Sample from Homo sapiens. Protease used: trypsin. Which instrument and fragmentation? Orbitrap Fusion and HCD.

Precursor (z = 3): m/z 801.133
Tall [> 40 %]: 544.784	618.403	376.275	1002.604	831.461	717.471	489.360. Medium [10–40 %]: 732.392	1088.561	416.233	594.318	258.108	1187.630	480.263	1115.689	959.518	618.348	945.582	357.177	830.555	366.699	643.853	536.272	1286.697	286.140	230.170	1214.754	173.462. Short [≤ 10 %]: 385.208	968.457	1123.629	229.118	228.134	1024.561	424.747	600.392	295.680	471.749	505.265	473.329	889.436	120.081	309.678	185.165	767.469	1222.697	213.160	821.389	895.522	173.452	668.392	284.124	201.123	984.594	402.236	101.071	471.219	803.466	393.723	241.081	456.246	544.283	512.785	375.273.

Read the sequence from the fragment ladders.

With a charge of 3+, the precursor at m/z 801.133 amounts to 2400.377 Da as a neutral molecule.

We read the y series from the C-terminus, starting from water plus a proton (19.018):
y1 376.275: +357.257 = K(+229.16)
y2 489.360: +113.085 = L/I
y3 618.403: +129.043 = E
y4 717.471: +99.068 = V
y5 830.555: +113.084 = L/I
y6 945.582: +115.027 = D
y7 1002.604: +57.022 = G
y8 1115.689: +113.085 = L/I
y9 1214.754: +99.065 = V
Between the last y ion and the whole peptide (MH+): 1186.63 = an unread stretch

Reading from the N-terminal end, the b series starts at a proton (1.007):
b2 505.265: +504.258 = possibly M(+15.99) + Q, after taking off the terminal +229.16
b3 618.348: +113.083 = L/I
b4 732.392: +114.044 = N
b5 831.461: +99.069 = V
b6 959.518: +128.057 = Q
b7 1088.561: +129.043 = E
b8 1187.630: +99.069 = V
b9 1286.697: +99.067 = V

These steps get as far as [504.258 Da]LNVQEVVLGDLVELK(tmt), leaving the gaps open. L = Leu or Ile.

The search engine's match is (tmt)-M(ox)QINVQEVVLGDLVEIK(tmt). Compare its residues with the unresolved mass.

(tmt)-M(ox)Q weighs 504.257, for the gap of 504.258.
The whole peptide comes to 2400.370 Da, against 2400.377 measured.

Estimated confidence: very high, 99%
Fragment assignments:
101.07	Q immonium
185.17	internal VL-CO
201.12	internal EV-CO
213.16	internal VL
228.13	internal IN
229.12	internal EV
230.17	whole tag
258.11	internal QE
286.14	internal LGD
357.18	internal VQE
376.28	y1
385.21	internal VLGD
456.25	internal VQEV
471.22	internal NVQE
489.36	y2
505.27	b2
600.39	y3-H2O
618.35	b3
618.40	y3
668.39	b4-CH4SO
717.47	y4
732.39	b4
803.47	a5
830.56	y5
831.46	b5
895.52	b6-CH4SO
945.58	y6
959.52	b6
984.59	y7-H2O
1002.60	y7
1024.56	b7-CH4SO
1088.56	b7
1115.69	y8
1123.63	b8-CH4SO
1187.63	b8
1214.75	y9
1222.70	b9-CH4SO
1286.70	b9